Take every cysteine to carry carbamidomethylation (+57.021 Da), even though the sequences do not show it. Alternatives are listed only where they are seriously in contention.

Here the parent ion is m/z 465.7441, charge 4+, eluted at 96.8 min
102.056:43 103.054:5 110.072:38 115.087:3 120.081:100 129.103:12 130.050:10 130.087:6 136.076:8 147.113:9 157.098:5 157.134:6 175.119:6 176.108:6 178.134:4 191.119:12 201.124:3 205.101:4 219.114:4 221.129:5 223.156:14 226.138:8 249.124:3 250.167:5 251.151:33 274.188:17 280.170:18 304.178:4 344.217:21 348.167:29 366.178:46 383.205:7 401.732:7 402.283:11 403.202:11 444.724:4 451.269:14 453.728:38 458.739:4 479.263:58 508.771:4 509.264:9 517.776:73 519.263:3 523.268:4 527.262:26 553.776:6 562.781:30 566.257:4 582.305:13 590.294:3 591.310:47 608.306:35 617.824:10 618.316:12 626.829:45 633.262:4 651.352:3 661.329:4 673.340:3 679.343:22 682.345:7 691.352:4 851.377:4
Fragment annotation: 147.113 y1, 402.283 y3, 344.217 y5²⁺, 401.732 y6²⁺, 517.776 y8²⁺, 591.310 y9²⁺, 626.829 y10²⁺, 691.352 y11²⁺, 251.151 b2, 366.178 b3, 479.263 b4, 608.306 b5, 679.343 b6, 129.103 y1-H2O, 130.087 y1-NH3, 458.739 y7-NH3²⁺, 508.771 y8-H2O²⁺, 509.264 y8-NH3²⁺, 582.305 y9-H2O²⁺, 617.824 y10-H2O²⁺, 618.316 y10-NH3²⁺, 682.345 y11-H2O²⁺, 348.167 b3-H2O, 590.294 b5-H2O, 661.329 b6-H2O, 223.156 a2, 451.269 a4, 651.352 a6, 191.119 internal AF-CO, 219.114 internal AF, 221.129 internal FT-CO, 249.124 internal FT, 102.056 immonium E, 110.072 immonium H, 120.081 immonium F
Top candidate: HLDIEAFTMDREVRK (confidence 0.99)
Chemical formula: C80H130N24O25S
Explained intensity: 75%
Cleavages seen: 10 of 14
Protein's organism: Homo sapiens

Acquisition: Sample species: Homo sapiens. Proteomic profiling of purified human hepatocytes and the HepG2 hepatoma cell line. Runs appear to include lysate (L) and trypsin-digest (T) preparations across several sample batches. Experimental condition: method: Q Exactive, LC-MS/MS. The fragmentation method was HCD.